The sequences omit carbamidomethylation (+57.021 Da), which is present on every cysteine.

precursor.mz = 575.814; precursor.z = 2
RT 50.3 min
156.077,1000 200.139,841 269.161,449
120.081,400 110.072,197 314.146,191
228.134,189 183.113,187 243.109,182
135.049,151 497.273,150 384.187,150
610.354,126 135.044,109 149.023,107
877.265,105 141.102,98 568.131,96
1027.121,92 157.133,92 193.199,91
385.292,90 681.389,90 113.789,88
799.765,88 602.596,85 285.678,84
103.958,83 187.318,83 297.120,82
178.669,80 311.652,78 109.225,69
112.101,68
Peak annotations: 156.077 y1; 269.161 y2; 384.187 y3; 497.273 y4; 610.354 y5; 681.389 y6; 228.134 b2; 200.139 a2; 243.109 internal NQ; 314.146 internal NQA; 110.072 imm(H)
Best hit: NLNQALLDLH - 0.99
Molecular formula: C50H83N15O16 | Peptide ends: one end was not made by the enzyme | Stretches of unproven order: N1-L2, N3-Q4

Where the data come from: The sample originates from Mus musculus. The peptides result from digestion with trypsin. Acquired with HCD fragmentation.